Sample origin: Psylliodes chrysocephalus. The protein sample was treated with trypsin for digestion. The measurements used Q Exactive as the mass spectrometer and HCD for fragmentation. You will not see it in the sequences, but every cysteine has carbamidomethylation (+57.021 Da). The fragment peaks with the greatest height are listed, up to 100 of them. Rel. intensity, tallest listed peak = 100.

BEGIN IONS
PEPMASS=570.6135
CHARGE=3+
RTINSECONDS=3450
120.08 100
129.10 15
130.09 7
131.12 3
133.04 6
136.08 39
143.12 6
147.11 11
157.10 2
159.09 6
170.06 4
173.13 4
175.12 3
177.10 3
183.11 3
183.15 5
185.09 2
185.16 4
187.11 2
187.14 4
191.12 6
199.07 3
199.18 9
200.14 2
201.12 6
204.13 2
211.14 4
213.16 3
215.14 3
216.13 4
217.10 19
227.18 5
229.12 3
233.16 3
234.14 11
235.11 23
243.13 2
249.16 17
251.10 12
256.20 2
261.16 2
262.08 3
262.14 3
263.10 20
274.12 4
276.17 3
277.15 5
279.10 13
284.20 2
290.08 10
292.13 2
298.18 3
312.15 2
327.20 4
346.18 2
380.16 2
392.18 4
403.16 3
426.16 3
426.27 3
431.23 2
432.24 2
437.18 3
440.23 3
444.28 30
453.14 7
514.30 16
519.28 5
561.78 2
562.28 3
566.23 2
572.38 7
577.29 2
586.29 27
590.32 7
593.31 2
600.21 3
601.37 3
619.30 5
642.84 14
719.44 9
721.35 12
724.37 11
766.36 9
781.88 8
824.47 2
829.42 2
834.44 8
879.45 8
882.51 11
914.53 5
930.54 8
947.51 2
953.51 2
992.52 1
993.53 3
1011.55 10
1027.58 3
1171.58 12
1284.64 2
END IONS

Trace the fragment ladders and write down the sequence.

With a charge of 3+, the precursor at m/z 570.6135 amounts to 1708.819 Da as a neutral molecule.

y-ion ladder, read starting at the C-terminus, from H2O plus a proton (19.018):
y1 147.11: +128.09 = K
y2 234.14: +87.03 = S
y4 444.28: +210.14 = tentatively L/I + P, order unknown
y5 572.38: +128.10 = K
y6 719.44: +147.06 = F
y7 882.51: +163.07 = Y
y8 1011.55: +129.04 = E
y9 1171.58: +160.03 = C(+57.02)
Subtracting the last y ion from MH+: 538.25 = a stretch that the mass alone does not identify

In the b series, reading runs from the N-terminus and begins at a proton (1.007):
b2 263.10: +262.09 = tentatively D + F, or M + M, order unknown
b3 426.16: +163.06 = Y

Given the precursor mass, the b ion at 426.16 and the y ion at 1171.58 break bonds that are 113.09 apart: L/I

Sequence with mass gaps: <gap 262.09>YLCEYFK<gap 210.14>SK. Read L as L or I.

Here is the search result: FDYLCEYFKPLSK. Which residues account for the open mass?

262.09: FD, 262.095 by calculation
210.14: PL, 210.137 by calculation
Calculated mass 1708.817 Da; observed 1708.819 Da.

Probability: 99%
Ion assignments: 120.08 imm(F) | 136.08 imm(Y) | 444.28 y4 | 586.29 y9²⁺ | 235.11 a2 | 263.10 b2 | 249.16 YL-CO internal | 129.10 y1-H2O | 642.84 y10²⁺ | 279.10 DY internal | 251.10 DY-CO internal | 1171.58 y9 | 724.37 y11²⁺ | 234.14 y2 | 882.51 y7 | 147.11 y1 | 1011.55 y8 | 290.08 CE internal | 719.44 y6 | 781.88 y12²⁺ | 453.14 CEY internal | 130.09 y1-NH3 | 572.38 y5 | 201.12 LS internal | 133.04 imm(C(cam)) | 183.15 PL-CO internal | 277.15 YL internal | 274.12 LC internal | 392.18 DYL internal | 173.13 LS-CO internal | 216.13 y2-H2O | 211.14 PL internal | 426.16 b3 | 426.27 y4-H2O | 600.21 CEYF internal | 276.17 FK internal | 183.11 LS-H2O internal | 437.18 YLC internal | 298.18 PLS internal | 262.08 CE-CO internal | 993.53 y8-H2O | 403.16 LCE internal | 566.23 YLCE internal | 577.29 y9-H2O²⁺